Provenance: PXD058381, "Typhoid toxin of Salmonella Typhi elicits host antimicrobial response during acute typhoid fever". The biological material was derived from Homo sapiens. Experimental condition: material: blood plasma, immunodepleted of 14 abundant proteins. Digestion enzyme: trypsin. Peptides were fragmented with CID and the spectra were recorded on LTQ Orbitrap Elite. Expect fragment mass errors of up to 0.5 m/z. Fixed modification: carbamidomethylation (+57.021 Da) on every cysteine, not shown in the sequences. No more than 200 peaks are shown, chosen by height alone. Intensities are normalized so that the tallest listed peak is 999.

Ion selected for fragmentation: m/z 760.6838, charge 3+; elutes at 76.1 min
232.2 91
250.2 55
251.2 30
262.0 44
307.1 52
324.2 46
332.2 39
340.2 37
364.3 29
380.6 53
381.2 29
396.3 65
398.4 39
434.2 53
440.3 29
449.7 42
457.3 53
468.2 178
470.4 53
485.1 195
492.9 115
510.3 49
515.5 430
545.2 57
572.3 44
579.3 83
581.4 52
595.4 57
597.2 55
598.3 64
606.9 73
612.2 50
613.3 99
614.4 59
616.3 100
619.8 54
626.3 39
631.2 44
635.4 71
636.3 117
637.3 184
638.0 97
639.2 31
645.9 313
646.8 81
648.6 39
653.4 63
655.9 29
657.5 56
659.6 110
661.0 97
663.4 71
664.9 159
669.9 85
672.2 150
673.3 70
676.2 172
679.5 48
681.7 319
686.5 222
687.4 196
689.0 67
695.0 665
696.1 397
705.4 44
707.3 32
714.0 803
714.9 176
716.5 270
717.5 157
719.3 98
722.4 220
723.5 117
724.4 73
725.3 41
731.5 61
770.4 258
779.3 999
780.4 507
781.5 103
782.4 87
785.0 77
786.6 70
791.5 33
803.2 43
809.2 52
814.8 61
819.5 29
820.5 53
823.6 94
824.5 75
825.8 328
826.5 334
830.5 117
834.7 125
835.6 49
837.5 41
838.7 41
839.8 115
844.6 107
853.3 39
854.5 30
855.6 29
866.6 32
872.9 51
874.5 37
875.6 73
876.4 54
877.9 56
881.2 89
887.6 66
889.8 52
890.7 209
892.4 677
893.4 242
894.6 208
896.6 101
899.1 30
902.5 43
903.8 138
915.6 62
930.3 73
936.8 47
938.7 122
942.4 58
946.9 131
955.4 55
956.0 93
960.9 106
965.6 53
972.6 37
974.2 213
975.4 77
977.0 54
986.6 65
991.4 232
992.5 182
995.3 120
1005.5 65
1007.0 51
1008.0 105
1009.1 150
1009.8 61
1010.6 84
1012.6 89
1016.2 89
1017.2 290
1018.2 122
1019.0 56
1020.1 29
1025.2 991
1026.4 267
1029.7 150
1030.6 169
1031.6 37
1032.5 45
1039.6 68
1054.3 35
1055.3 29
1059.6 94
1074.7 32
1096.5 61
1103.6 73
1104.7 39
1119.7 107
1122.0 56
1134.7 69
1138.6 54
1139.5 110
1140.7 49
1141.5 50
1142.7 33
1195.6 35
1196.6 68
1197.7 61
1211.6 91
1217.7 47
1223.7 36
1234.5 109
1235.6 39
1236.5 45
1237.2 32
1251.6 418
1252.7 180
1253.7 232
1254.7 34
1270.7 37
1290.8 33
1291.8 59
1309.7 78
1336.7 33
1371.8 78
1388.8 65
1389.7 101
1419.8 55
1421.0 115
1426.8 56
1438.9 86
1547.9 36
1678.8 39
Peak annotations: 779.3 [y7]; 1025.2 [b17^2]; 714.0 [y12^2]; 892.4 [y8]; 695.0 [b11^2]; 780.4 [y7 M+1]; 515.5 [y9^2]; 1251.6 [b10]; 770.4 [y13^2]; 893.4 [y8 M+1]; 991.4 [b8]; 722.4 [y6]; 485.1 [b4]; 992.5 [b8 M+1]; 1252.7 [b10 M+1]; 468.2 [b4-NH3]; 946.9 [y16^2]; 834.7 [y14^2]; 723.5 [y6 M+1]; 613.3 [b5]; 823.6 [b14^2]; 232.2 [y2]; 1016.2 [b17-H2O^2]; 669.9 [y17^3]; 1388.8 [b11]
Peptide call: CLNN[Ammonia-loss]QQLHFLHIGSCQDGR (prob. 0.55) or CLNNQQ[Ammonia-loss]LHFLHIGSCQDGR (prob. 0.05) or CLNNQ[Ammonia-loss]QLHFLHIGSCQDGR (prob. 0.05) or CLN[Ammonia-loss]NQQLHFLHIGSCQDGR (prob. 0.05)
Too few site-determining ions to place the modification firmly.
Precursor neutral mass: 2279.030 Da